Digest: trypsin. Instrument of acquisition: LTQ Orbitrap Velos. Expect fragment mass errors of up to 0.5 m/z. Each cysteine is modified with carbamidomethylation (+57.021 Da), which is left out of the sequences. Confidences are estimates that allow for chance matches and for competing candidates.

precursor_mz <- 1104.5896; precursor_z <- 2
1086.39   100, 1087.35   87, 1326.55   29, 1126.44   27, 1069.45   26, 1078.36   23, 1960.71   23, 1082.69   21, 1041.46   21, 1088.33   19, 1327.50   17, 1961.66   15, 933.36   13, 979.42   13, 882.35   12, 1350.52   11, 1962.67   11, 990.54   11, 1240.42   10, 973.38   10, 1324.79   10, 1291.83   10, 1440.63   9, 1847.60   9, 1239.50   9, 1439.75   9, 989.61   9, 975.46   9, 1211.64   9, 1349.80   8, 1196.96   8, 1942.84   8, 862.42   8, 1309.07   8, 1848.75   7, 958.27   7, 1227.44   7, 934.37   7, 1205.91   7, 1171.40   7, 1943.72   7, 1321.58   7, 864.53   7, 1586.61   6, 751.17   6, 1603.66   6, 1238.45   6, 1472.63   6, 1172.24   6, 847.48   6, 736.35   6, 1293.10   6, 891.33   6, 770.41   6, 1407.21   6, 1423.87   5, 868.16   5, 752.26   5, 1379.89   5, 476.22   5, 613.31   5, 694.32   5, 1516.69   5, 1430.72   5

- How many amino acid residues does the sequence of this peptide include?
  The peptide is 18 residues long.

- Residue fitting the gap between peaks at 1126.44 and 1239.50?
  The residue mass of leucine or isoleucine (L/I) is 113.08, which matches the gap of 113.06.

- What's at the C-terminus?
  K, that is, lysine.

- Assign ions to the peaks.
  - 476.22: y(4)
- 736.35: y(6) +LF
- 979.42: y(8) +DQ
- 1126.44: y(9) +F
- 1239.50: y(10) +I
- 1326.55: y(11) +S
- 1439.75: y(12) +L
- 990.54: y(16)^2
- 882.35: b(7)
- 1472.63: b(12)
- 1960.71: b(16)
- 847.48: y(7)-NH3
- 751.17: b(6)-H2O
- 1942.84: b(16)-H2O
- 1327.50: y(11) iso1
- 1440.63: y(12) iso1
- 1961.66: b(16) iso1

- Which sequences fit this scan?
  LDYITYLSIFDQLFDIPK(+4.03) - confident, 99%

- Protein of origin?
  Splicing factor 3A subunit 3 (SF3A3, Q12874), residues 158 to 175.